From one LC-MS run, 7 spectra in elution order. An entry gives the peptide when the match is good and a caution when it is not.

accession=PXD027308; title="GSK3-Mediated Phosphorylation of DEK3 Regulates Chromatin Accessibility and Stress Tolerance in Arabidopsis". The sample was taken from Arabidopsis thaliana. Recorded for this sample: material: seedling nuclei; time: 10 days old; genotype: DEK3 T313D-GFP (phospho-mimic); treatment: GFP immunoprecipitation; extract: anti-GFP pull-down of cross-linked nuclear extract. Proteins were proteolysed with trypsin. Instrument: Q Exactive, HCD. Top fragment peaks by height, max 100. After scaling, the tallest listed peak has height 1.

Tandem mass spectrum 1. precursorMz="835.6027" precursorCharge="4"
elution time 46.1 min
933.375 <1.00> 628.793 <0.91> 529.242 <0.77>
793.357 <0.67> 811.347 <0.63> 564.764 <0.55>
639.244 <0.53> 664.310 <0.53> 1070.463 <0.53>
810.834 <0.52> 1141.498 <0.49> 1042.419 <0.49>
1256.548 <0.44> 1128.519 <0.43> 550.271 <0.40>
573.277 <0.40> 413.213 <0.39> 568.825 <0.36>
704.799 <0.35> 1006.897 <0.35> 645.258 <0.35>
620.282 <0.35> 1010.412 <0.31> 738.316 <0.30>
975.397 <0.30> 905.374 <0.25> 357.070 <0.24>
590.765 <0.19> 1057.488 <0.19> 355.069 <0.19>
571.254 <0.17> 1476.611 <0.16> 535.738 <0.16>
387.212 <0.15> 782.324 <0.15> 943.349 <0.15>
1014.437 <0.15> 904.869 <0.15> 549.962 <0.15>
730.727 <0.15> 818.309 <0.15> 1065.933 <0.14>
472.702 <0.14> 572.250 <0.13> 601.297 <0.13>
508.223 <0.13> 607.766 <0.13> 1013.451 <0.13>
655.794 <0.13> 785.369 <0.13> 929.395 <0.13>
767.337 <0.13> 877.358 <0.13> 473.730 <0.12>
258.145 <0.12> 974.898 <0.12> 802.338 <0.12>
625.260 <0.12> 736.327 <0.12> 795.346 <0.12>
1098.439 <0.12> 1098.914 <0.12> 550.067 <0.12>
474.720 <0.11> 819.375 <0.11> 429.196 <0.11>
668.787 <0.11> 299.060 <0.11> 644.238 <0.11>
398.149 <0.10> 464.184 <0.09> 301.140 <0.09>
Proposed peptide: LPGHHDQSGQAQAM[Oxidation]GGMGSGYDAGGYGGEHHEK (95%)
Precursor error: -1.1 ppm; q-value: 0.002; Residues whose order the peaks leave open: L1-Q7, S8-Q10, G16-M17, G20-D22, G25-Y26, G28-E29, H31-K33
Fragment assignments: 413.213 [y3] | 550.271 [y4] | 736.327 [y6] | 793.357 [y7] | 1013.451 [y9] | 1070.463 [y10] | 535.738 [y10 2+] | 1141.498 [y11] | 571.254 [y11 2+] | 1476.611 [y14] | 782.324 [y15 2+] | 810.834 [y16 2+] | 904.869 [y18 2+] | 933.375 [y19 2+] | 1006.897 [y20 2+] | 785.369 [b7] | 1057.488 [b10] | 529.242 [b10 2+] | 1128.519 [b11] | 564.764 [b11 2+] | 628.793 [b12 2+] | 664.310 [b13 2+] | 258.145 [y2-H2O] | 974.898 [y20-CH4SO 2+] | 387.212 [b4-H2O] | 620.282 [b12-NH3 2+] | 655.794 [b13-NH3 2+] | 429.196 [internal-PGHH] | 905.374 [y18 2+ 13C]

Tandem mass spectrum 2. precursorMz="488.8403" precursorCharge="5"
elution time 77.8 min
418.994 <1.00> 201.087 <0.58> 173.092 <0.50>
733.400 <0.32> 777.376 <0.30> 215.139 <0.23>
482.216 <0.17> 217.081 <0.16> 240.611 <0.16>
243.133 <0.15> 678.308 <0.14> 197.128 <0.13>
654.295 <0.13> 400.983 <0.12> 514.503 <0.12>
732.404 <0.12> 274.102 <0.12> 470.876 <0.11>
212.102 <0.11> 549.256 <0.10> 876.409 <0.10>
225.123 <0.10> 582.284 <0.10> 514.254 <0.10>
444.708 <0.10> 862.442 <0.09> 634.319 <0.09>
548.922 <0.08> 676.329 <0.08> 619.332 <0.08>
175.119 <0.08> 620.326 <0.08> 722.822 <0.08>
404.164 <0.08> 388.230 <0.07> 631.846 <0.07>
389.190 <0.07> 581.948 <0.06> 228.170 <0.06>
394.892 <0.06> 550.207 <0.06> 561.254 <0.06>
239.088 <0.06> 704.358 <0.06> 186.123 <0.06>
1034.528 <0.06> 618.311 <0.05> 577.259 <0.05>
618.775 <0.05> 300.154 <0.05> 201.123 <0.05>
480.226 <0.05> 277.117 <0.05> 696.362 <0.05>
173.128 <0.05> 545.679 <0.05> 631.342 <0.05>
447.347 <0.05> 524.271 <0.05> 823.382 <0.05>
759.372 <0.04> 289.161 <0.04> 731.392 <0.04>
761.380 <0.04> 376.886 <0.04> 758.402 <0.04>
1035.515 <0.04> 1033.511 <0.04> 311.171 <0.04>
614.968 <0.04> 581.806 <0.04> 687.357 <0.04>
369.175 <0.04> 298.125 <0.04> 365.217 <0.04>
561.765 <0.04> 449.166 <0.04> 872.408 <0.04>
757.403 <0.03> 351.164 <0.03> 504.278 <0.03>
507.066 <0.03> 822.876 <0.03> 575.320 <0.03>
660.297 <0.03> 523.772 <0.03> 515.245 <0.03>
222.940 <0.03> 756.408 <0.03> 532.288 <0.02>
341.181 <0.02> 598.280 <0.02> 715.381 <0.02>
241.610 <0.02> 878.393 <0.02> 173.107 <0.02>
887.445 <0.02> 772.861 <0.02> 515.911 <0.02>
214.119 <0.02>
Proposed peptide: ELGSPNVVTVHADVSKPDDC[+45.9877]RR (90%)
Fragment assignments: 175.119 [y1] | 240.611 [y3 2+] | 298.125 [y4 2+] | 404.164 [y6 2+] | 618.775 [y10 2+] | 654.295 [y11 2+] | 722.822 [y12 2+] | 482.216 [y12 3+] | 515.245 [y13 3+] | 822.876 [y14 2+] | 548.922 [y14 3+] | 872.408 [y15 2+] | 581.948 [y15 3+] | 614.968 [y16 3+] | 243.133 [b2] | 300.154 [b3] | 598.280 [b6] | 225.123 [b2-H2O] | 369.175 [b4-H2O] | 215.139 [a2] | 311.171 [internal-PNV] | 341.181 [internal-KPD] | 549.256 [y14 3+ 13C] | 582.284 [y15 3+ 13C] | 823.382 [y14 2+ 13C]

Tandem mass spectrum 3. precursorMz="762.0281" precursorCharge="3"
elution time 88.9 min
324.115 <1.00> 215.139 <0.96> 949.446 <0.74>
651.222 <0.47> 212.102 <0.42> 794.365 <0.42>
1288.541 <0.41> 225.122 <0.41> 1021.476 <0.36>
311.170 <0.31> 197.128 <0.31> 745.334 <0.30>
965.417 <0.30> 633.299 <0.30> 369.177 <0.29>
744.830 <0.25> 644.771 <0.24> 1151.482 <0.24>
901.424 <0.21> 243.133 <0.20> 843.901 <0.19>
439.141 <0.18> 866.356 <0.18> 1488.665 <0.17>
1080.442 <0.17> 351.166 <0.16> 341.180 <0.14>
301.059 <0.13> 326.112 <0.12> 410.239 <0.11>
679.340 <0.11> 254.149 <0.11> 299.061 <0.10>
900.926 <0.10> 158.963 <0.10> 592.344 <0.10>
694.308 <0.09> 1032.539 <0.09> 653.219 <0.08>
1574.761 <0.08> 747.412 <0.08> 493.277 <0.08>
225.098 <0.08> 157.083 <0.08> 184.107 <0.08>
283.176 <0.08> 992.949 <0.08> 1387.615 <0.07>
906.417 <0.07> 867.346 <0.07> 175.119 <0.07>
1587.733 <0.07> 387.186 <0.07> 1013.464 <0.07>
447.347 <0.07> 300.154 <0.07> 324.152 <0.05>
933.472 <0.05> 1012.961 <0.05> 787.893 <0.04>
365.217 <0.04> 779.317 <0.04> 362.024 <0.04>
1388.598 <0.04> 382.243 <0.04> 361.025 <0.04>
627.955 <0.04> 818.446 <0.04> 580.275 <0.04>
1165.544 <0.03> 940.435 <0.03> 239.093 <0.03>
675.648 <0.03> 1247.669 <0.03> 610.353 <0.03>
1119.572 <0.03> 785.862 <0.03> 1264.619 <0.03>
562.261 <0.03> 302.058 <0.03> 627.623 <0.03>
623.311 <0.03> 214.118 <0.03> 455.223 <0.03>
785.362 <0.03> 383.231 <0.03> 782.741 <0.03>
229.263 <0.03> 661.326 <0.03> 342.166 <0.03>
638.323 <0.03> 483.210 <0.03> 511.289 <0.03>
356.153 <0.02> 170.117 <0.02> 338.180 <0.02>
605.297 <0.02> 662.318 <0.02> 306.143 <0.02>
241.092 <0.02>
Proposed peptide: ELGSPNVVTVHADVSKPDDC[+45.9877]R (90%)
Fragment assignments: 175.119 [y1] | 324.115 [y2] | 439.141 [y3] | 651.222 [y5] | 326.112 [y5 2+] | 779.317 [y6] | 866.356 [y7] | 965.417 [y8] | 483.210 [y8 2+] | 1080.442 [y9] | 1151.482 [y10] | 1288.541 [y11] | 644.771 [y11 2+] | 1387.615 [y12] | 694.308 [y12 2+] | 1488.665 [y13] | 744.830 [y13 2+] | 1587.733 [y14] | 794.365 [y14 2+] | 843.901 [y15 2+] | 900.926 [y16 2+] | 949.446 [y17 2+] | 1021.476 [y19 2+] | 243.133 [b2] | 300.154 [b3] | 387.186 [b4] | 785.362 [y14-H2O 2+] | 940.435 [y17-H2O 2+] | 1012.961 [y19-NH3 2+] | 225.122 [b2-H2O] | 369.177 [b4-H2O] | 580.275 [b6-H2O] | 679.340 [b7-H2O] | 215.139 [a2] | 184.107 [internal-PN-CO] | 212.102 [internal-PN] | 214.118 [internal-NV] | 311.170 [internal-PNV] | 338.180 [internal-TVH] | 341.180 [internal-KPD] | 410.239 [internal-PNVV] | 511.289 [internal-PNVVT] | 610.353 [internal-PNVVTV] | 745.334 [y13 2+ 13C] | 785.862 [y14-H2O 2+ 13C] | 901.424 [y16 2+ 13C] | 1013.464 [y19-NH3 2+ 13C]

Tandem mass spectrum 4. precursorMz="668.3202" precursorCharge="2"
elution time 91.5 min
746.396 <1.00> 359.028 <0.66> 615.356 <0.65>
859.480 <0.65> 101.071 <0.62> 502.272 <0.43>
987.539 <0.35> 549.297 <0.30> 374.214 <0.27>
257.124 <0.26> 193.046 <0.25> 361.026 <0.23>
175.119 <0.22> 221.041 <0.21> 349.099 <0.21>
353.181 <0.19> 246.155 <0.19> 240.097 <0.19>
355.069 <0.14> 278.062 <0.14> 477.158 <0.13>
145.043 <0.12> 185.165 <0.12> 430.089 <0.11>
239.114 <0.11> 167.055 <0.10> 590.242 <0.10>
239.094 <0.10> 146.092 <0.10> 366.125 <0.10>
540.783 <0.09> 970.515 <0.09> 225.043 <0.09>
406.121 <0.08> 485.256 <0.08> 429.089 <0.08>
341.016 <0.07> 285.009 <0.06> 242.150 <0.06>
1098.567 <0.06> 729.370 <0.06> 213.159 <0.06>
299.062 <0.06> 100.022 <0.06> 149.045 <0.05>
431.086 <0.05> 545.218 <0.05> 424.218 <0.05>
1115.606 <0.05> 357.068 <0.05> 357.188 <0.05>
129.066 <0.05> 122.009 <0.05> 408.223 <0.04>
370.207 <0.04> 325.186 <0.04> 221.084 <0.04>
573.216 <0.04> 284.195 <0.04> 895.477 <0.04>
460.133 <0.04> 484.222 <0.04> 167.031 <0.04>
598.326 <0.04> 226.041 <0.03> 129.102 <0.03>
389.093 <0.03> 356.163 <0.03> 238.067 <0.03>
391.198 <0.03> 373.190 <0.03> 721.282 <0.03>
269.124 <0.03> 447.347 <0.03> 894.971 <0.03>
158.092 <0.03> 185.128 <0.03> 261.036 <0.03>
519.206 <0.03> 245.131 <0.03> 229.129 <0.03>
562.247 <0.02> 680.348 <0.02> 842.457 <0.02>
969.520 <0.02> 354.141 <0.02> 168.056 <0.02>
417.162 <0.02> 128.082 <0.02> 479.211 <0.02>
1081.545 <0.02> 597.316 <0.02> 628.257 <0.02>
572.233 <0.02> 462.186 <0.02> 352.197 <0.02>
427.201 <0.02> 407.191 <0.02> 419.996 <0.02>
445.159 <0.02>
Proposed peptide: AC[+45.9877]QQLMLQQAR (90%)
Fragment assignments: 175.119 [y1] | 246.155 [y2] | 374.214 [y3] | 502.272 [y4] | 615.356 [y5] | 746.396 [y6] | 859.480 [y7] | 987.539 [y8] | 1115.606 [y9] | 221.041 [b2] | 349.099 [b3] | 477.158 [b4] | 590.242 [b5] | 721.282 [b6] | 158.092 [y1-NH3] | 229.129 [y2-NH3] | 357.188 [y3-NH3] | 598.326 [y5-NH3] | 729.370 [y6-NH3] | 842.457 [y7-NH3] | 970.515 [y8-NH3] | 1098.567 [y9-NH3] | 460.133 [b4-NH3] | 572.233 [b5-H2O] | 573.216 [b5-NH3] | 193.046 [a2] | 562.247 [a5] | 242.150 [internal-QL] | 245.131 [internal-LM] | 257.124 [internal-QQ] | 278.062 [internal-C[+45.9877]Q] | 370.207 [internal-QQL] | 373.190 [internal-QLM] | 406.121 [internal-C[+45.9877]QQ] | 519.206 [internal-C[+45.9877]QQL] | 101.071 [imm. Q]

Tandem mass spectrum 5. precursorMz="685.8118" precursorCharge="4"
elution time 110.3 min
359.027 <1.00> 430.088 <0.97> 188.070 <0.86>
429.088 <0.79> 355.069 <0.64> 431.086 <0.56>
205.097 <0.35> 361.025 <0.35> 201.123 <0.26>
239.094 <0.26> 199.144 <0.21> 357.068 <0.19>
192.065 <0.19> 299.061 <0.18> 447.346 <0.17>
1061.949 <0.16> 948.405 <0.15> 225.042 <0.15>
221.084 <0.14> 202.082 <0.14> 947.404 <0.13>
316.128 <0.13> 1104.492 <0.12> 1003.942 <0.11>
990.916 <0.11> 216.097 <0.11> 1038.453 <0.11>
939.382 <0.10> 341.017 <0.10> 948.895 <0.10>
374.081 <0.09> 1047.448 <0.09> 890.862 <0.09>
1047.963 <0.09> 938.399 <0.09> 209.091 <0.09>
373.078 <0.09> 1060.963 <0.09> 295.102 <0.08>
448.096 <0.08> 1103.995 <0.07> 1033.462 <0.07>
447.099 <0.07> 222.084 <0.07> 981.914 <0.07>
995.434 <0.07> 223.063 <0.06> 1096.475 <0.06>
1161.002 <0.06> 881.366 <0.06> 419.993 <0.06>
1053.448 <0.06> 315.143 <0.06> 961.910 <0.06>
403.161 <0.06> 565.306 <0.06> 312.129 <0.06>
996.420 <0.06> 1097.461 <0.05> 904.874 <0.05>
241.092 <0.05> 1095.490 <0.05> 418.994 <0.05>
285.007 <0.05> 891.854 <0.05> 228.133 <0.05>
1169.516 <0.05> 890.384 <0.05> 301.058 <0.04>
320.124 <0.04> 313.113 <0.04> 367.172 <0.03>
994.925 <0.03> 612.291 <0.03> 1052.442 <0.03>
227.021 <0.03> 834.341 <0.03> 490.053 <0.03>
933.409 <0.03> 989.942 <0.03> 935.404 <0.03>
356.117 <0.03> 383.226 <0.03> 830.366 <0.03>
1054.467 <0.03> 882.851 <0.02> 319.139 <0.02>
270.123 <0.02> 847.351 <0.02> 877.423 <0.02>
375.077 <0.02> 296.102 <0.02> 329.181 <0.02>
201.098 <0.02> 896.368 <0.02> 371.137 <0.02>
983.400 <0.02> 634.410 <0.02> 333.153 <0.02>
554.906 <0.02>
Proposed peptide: unknown

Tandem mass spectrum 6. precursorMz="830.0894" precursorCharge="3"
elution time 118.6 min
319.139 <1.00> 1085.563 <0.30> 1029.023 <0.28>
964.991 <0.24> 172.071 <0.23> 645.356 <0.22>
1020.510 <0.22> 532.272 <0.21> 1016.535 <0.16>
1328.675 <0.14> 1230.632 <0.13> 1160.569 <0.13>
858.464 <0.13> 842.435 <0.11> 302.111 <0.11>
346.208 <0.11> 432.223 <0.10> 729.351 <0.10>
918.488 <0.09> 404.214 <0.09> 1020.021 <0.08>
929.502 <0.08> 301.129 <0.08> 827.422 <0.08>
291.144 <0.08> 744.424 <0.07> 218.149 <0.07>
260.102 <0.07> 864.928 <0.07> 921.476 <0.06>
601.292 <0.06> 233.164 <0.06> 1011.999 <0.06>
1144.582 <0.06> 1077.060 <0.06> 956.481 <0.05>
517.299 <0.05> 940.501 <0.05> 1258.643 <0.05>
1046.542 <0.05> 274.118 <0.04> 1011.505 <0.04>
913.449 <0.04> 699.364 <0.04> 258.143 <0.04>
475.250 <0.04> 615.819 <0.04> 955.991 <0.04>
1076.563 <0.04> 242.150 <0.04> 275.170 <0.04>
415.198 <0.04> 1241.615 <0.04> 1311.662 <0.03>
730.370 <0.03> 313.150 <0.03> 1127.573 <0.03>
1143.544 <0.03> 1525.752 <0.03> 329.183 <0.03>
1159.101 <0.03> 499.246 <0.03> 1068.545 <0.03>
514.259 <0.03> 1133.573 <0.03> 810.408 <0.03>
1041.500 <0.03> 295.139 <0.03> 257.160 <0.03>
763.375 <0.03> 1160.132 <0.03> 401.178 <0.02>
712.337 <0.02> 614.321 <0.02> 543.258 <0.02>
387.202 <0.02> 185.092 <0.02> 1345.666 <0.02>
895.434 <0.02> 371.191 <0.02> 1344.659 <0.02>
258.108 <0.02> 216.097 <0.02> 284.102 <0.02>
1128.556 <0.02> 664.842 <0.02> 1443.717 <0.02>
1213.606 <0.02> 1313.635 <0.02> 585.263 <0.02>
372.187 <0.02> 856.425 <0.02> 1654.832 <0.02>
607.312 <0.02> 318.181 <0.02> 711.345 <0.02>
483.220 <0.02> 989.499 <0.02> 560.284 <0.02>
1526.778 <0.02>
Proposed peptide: no reliable match

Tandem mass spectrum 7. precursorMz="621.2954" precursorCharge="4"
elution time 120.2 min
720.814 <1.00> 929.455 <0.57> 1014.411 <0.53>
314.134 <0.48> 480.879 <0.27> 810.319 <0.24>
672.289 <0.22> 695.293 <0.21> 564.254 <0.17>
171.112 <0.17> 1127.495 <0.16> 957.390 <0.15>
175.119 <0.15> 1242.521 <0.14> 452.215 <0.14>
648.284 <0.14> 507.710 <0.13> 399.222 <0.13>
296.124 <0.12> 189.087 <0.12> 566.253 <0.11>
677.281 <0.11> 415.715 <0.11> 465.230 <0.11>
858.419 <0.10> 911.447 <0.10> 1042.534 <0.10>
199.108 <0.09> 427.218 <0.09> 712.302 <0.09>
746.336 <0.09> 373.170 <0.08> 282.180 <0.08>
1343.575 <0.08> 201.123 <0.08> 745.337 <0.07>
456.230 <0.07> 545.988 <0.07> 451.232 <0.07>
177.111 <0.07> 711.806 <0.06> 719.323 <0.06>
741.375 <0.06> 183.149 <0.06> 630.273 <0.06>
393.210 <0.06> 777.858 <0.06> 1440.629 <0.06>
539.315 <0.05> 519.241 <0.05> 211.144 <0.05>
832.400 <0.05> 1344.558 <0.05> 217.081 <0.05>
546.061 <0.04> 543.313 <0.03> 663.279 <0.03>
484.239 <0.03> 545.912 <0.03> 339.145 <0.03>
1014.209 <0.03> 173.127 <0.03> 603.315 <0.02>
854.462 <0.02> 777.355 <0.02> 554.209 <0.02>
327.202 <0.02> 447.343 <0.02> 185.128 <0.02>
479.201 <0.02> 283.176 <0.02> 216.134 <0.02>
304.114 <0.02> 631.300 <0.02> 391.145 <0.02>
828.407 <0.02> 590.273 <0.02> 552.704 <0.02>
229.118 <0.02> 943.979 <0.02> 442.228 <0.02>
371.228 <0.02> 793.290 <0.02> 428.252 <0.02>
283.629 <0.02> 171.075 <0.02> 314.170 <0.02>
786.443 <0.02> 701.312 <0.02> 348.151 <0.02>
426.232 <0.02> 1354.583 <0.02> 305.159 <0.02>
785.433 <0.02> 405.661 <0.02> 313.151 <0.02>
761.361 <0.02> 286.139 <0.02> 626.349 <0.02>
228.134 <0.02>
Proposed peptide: TSDSKEPIAIPTDLGFDENC[+45.9877]KR (90%)
Fragment assignments: 175.119 [y1] | 452.215 [y3] | 566.253 [y4] | 283.629 [y4 2+] | 695.293 [y5] | 348.151 [y5 2+] | 810.319 [y6] | 405.661 [y6 2+] | 957.390 [y7] | 479.201 [y7 2+] | 1014.411 [y8] | 507.710 [y8 2+] | 1127.495 [y9] | 564.254 [y9 2+] | 1242.521 [y10] | 1343.575 [y11] | 672.289 [y11 2+] | 1440.629 [y12] | 720.814 [y12 2+] | 480.879 [y12 3+] | 777.355 [y13 2+] | 189.087 [b2] | 304.114 [b3] | 391.145 [b4] | 519.241 [b5] | 648.284 [b6] | 745.337 [b7] | 373.170 [b7 2+] | 858.419 [b8] | 929.455 [b9] | 465.230 [b9 2+] | 1042.534 [b10] | 677.281 [y5-H2O] | 339.145 [y5-H2O 2+] | 793.290 [y6-NH3] | 663.279 [y11-H2O 2+] | 711.806 [y12-H2O 2+] | 712.302 [y12-NH3 2+] | 171.075 [b2-H2O] | 630.273 [b6-H2O] | 911.447 [b9-H2O] | 456.230 [b9-H2O 2+] | 828.407 [b16-NH3 2+] | 171.112 [internal-LG] | 183.149 [internal-PI-CO] | 185.128 [internal-IA] | 199.108 [internal-PT] | 201.123 [internal-DL-CO] | 211.144 [internal-PI] | 216.134 [internal-SK] | 217.081 [internal-TD] | 229.118 [internal-DL] | 282.180 [internal-PIA] | 286.139 [internal-DLG] | 296.124 [internal-PTD-H2O] | 314.134 [internal-PTD] | 427.218 [internal-IPTD] | 442.228 [internal-SKEP] | 484.239 [internal-PTDLG]